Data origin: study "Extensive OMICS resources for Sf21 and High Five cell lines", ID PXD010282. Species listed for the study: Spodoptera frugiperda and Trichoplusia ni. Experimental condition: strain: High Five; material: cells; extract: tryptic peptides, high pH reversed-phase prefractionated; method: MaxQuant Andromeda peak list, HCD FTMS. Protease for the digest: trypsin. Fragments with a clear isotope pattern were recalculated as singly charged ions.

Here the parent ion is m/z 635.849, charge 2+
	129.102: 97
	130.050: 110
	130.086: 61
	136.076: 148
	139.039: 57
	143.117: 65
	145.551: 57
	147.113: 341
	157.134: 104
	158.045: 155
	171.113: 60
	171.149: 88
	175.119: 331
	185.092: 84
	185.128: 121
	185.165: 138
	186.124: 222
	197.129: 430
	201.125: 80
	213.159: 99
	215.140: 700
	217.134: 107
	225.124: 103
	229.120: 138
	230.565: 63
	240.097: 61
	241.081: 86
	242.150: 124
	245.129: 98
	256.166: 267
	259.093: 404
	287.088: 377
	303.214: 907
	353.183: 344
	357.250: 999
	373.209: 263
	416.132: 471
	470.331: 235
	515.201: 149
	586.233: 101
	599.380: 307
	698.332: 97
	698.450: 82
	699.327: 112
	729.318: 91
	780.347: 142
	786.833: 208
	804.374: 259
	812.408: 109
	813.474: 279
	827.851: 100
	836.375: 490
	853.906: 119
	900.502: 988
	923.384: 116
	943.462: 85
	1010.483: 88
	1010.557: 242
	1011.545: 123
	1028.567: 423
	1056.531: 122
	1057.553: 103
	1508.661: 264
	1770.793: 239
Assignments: y1-H2O 129.102 | y1-NH3 130.086 | y1 147.113 | a2 215.140 | b2-H2O 225.124 | b3-H2O 353.183 | y3 357.250 | y4 470.331 | y5 599.380 | y6 698.450 | y7 813.474 | y8 900.502 | y9-H2O 1010.557 | y9-NH3 1011.545 | y9 1028.567
Peptide call: EIQSDVELPLK, probability 0.99
Modified residues: none
Formula: C56H95N13O20
Calculated monoisotopic mass: 1269.6816 Da
Explained intensity: 38%
Cleavages seen: 8 of 10
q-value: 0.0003
Protein: Aprataxin (LOC113501361, A0A7E5WDN3)
Location: 87-97
Species: Trichoplusia ni
Precursor neutral mass: 1269.683 Da